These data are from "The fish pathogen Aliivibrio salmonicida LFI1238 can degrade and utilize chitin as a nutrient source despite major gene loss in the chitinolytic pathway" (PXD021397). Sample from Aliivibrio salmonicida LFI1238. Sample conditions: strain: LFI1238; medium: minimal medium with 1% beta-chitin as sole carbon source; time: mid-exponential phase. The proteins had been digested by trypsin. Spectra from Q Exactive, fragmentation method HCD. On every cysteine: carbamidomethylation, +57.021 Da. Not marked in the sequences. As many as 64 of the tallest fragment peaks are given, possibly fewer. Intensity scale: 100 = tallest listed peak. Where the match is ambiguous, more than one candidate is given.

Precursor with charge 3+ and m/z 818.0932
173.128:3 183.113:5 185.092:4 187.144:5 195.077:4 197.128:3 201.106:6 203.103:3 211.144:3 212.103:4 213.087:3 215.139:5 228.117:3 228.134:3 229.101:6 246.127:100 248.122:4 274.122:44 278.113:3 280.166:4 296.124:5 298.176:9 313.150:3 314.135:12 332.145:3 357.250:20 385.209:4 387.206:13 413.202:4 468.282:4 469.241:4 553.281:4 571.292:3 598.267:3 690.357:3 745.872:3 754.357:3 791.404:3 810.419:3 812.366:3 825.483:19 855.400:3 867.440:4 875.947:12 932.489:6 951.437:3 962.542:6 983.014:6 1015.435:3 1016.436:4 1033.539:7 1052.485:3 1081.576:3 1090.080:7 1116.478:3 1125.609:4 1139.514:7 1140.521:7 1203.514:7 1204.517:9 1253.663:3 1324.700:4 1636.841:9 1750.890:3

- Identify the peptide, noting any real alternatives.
  CILTTINPNTAQYHPNKEPLK
Confidence: confident, 99%

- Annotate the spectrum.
  TT-H2O internal 185.092
LT-CO internal 187.144
LT-H2O internal 197.128
TT internal 203.103
PL internal 211.144
NP internal 212.103
LT internal 215.139
IN internal 228.134
a2 246.127
b2 274.122
PNT internal 313.150
y3 357.250
b3 387.206
y4-H2O 468.282
PNKE internal 469.241
b5-H2O 571.292
y14-NH3++ 810.419
y7 825.483
y15-NH3++ 867.440
y15++ 875.947
y16++ 932.489
y8 962.542
y17++ 983.014
y18++ 1033.539
y19++ 1090.080
y9 1125.609
y10 1253.663
y11 1324.700
y14 1636.841
y15 1750.890
Looks chimeric with: ETTVSTCTGVEM(ox)FR (2+, m/z 817.36): b3 332.145, y4 598.267, y6 754.357, y7 855.400, y8 1015.435, y9 1116.478, y10 1203.514